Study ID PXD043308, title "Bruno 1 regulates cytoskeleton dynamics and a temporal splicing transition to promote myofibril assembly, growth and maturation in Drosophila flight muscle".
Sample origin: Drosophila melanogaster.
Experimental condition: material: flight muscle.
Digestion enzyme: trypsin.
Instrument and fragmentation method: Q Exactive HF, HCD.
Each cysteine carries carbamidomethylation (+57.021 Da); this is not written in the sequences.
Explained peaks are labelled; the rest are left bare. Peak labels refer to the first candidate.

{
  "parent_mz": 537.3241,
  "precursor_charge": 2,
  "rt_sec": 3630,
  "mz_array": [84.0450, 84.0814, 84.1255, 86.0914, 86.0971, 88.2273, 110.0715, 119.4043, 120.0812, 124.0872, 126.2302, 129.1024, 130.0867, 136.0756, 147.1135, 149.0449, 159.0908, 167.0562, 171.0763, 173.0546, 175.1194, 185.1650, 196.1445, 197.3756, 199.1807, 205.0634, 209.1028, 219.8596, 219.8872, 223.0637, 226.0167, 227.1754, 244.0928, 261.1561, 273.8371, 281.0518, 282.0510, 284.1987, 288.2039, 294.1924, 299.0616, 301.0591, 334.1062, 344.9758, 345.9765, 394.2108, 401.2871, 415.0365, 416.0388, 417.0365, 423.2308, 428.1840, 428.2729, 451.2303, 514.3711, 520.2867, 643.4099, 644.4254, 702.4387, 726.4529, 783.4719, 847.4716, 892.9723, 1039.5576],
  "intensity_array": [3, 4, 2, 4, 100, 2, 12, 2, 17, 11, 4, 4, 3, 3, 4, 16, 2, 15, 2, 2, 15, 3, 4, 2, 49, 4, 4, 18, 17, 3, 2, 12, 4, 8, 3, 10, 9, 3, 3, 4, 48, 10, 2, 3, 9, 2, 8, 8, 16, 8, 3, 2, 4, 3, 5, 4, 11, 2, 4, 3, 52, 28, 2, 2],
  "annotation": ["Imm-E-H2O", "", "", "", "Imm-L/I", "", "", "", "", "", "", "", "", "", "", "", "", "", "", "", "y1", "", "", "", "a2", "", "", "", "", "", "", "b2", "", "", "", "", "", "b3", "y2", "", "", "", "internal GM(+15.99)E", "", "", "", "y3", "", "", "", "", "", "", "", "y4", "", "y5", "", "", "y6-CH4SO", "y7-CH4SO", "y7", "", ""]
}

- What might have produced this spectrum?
  LLGM(+15.99)ELLIR
P(correct): 99%

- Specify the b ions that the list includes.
  b2 and b3.

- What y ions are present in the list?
  y1, y2, y3, y4, y5 and y7.